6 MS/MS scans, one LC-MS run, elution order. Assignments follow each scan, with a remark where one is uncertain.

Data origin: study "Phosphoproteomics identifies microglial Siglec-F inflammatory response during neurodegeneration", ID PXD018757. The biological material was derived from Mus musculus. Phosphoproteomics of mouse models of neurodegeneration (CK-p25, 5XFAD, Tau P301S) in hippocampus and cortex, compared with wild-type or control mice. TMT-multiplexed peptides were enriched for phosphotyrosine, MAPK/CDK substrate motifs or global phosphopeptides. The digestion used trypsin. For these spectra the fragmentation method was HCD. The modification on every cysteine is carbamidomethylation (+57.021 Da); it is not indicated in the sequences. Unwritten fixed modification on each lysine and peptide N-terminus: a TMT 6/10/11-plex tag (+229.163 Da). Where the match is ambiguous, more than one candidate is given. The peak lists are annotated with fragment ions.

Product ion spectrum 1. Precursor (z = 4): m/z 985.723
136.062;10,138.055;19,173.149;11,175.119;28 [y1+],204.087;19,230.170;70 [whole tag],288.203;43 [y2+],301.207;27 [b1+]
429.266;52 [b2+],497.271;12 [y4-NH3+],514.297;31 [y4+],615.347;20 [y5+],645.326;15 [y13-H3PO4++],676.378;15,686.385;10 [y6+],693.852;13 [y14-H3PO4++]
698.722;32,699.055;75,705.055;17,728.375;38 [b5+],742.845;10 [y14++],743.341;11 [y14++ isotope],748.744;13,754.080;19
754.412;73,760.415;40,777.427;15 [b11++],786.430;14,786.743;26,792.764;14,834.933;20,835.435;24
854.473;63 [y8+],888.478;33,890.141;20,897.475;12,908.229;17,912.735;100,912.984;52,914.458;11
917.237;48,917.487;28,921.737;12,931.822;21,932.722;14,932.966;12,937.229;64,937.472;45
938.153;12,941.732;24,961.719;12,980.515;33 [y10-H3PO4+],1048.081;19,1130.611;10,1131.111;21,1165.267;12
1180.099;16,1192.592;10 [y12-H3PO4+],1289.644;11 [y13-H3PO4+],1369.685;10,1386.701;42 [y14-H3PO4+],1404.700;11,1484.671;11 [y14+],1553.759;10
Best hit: AQPSDNAPEKGNKS(ph)PS(ph)PPPDGS(ph)PAATPEIR
Probability: 60%

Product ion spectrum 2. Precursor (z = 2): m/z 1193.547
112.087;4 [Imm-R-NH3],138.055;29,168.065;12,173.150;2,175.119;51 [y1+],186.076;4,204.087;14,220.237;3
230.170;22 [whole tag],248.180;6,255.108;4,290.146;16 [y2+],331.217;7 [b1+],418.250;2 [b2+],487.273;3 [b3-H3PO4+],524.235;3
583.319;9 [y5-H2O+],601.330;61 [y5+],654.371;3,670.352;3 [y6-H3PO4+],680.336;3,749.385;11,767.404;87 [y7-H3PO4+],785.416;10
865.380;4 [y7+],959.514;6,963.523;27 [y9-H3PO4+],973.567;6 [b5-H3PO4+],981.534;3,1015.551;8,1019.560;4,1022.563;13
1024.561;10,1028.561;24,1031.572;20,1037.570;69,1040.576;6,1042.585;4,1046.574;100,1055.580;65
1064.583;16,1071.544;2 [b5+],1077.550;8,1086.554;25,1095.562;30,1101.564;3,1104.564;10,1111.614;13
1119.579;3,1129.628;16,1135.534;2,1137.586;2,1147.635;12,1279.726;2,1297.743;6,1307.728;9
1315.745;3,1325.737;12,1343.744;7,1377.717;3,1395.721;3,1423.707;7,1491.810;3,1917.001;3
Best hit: TSS(ph)KESS(ph)PVPS(ph)PTLDR
Probability: 80%
Lower-ranked matches: TSS(ph)KES(ph)SPVPS(ph)PTLDR 15%
Localization is not certain.

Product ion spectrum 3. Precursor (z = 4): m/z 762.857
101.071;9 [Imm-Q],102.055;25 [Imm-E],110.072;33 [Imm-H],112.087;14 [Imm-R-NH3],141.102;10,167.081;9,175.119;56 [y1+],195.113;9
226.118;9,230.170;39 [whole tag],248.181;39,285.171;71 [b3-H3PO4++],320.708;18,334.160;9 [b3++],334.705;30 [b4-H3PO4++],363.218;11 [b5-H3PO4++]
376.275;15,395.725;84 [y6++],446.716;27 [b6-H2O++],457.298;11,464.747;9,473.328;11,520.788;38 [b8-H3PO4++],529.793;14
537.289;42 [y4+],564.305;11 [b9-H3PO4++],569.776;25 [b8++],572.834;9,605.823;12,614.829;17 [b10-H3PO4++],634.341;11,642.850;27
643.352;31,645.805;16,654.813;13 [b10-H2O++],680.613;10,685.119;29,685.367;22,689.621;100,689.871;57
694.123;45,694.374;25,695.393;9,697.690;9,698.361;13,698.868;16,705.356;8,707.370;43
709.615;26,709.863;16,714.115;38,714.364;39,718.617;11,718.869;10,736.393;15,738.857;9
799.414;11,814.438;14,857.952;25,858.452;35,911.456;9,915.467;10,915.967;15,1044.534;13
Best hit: RNS(ph)VGSLDSTIEGS(ph)VISS(ph)PRPHQR
Probability: 30%
Lower-ranked matches: RNS(ph)VGSLDSTIEGSVIS(ph)S(ph)PRPHQR 25%; RNS(ph)VGSLDST(ph)IEGSVISS(ph)PRPHQR 15%; RNS(ph)VGSLDS(ph)TIEGSVISS(ph)PRPHQR 10%
Localization is not certain.

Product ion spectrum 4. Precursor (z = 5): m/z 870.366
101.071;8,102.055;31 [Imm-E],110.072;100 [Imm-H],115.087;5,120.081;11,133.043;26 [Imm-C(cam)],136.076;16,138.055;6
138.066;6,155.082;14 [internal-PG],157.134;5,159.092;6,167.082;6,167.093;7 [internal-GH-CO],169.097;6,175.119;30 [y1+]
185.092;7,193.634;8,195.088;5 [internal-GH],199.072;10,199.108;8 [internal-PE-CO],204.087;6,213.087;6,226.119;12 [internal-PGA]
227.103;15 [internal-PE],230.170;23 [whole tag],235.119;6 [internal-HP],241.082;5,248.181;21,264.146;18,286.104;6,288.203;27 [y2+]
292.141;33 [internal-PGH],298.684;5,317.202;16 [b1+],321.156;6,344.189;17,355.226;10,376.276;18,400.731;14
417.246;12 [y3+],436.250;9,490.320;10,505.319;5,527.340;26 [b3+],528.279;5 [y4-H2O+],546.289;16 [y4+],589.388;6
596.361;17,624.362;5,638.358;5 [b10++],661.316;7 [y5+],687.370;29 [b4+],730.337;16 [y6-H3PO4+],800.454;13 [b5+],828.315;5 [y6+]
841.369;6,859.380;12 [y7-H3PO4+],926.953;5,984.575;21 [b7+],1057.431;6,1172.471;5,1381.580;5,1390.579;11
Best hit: SPLCLALPGHPGALEGRPEEDEDT(ph)EDS(ph)EES(ph)DEELR
Probability: 65%

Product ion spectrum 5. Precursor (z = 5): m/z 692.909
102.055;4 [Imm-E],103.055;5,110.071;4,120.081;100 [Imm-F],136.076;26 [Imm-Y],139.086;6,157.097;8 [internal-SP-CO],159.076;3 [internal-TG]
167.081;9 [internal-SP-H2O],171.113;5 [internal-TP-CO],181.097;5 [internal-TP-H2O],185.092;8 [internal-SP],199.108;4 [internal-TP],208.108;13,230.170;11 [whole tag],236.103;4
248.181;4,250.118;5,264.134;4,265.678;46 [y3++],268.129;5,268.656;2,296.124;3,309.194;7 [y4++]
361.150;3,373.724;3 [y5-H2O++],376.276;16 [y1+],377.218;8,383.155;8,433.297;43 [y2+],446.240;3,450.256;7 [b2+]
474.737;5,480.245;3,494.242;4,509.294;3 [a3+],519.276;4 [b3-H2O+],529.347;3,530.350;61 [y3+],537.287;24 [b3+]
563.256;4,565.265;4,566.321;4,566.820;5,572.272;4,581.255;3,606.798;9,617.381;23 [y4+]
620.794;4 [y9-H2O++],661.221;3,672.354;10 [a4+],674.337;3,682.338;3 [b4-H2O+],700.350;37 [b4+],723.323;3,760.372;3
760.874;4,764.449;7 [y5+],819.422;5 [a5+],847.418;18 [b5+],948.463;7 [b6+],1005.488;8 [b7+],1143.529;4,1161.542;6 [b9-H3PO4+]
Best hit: GYSYFTGSS(ph)PPLSPSTPS(ph)ES(ph)PTFSPGK
Probability: 30%
Lower-ranked matches: GYSYFTGSS(ph)PPLS(ph)PSTPS(ph)ESPTFSPGK 15%; GYSYFTGSS(ph)PPLSPST(ph)PS(ph)ESPTFSPGK 10%; GYSYFTGS(ph)SPPLSPSTPS(ph)ES(ph)PTFSPGK 10%
Localization is not certain.

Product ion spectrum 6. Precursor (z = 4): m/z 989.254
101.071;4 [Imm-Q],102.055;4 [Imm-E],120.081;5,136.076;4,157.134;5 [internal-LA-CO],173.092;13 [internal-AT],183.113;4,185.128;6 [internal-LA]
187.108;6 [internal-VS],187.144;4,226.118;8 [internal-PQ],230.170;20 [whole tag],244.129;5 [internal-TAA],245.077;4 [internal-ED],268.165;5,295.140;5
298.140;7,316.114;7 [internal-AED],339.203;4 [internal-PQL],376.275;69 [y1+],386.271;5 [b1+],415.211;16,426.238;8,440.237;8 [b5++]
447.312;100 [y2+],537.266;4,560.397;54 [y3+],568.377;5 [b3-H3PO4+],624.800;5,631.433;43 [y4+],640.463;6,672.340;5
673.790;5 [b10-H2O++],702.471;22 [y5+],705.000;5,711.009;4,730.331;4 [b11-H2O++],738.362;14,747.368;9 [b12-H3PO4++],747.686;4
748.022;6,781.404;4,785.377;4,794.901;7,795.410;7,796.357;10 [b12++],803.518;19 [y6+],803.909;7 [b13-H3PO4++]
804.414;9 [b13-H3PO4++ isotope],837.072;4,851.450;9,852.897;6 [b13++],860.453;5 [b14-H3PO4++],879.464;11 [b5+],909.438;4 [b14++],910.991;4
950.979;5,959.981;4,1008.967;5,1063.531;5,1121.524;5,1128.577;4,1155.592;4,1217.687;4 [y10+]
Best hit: RLS(ph)NVSS(ph)SGSINLLES(ph)PQLATLAEDVTAALAK
Probability: 20%
Lower-ranked matches: RLS(ph)NVS(ph)SSGSINLLES(ph)PQLATLAEDVTAALAK 20%; RLS(ph)NVSSSGS(ph)INLLES(ph)PQLATLAEDVTAALAK 15%; RLS(ph)NVSSS(ph)GSINLLES(ph)PQLATLAEDVTAALAK 15%
Localization is not certain.